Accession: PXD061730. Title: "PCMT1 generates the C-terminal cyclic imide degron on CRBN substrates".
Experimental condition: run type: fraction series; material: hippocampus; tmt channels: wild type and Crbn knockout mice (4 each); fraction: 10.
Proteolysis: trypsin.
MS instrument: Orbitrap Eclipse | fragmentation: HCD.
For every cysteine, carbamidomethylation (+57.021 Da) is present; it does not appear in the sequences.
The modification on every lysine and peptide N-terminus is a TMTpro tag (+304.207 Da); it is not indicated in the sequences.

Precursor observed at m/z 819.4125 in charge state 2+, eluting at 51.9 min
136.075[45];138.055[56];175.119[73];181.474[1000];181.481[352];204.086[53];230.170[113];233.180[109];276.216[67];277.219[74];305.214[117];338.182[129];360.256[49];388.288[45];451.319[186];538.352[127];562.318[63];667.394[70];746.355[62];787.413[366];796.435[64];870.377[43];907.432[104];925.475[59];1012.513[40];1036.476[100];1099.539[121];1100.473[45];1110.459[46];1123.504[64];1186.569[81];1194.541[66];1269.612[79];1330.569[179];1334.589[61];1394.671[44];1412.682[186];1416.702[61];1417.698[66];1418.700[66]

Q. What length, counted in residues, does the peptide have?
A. Length: 9 residues.

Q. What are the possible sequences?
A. M(ox)SSSEEESK
Conf.: high, 99%

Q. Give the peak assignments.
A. 451.319 (y1); 538.352 (y2); 667.394 (y3); 796.435 (y4); 925.475 (y5); 1012.513 (y6); 1099.539 (y7); 1186.569 (y8); 1100.473 (b7); 562.318 (b3-CH4SO); 907.432 (b6-CH4SO); 1036.476 (b7-CH4SO); 1123.504 (b8-CH4SO); 787.413 (precursor-CH4SO(2+)); 305.214 (cleaved tag)

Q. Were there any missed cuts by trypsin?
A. No site was missed.

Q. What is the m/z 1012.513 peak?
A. That's y6 at m/z 1012.513, in other words the last 6 residues (SEEESK), charge 1+.

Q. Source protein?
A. Tyrosine--tRNA ligase, cytoplasmic (YARS1, P54577, Homo sapiens), residues 223 to 231 (other genes whose proteins hold it: 1).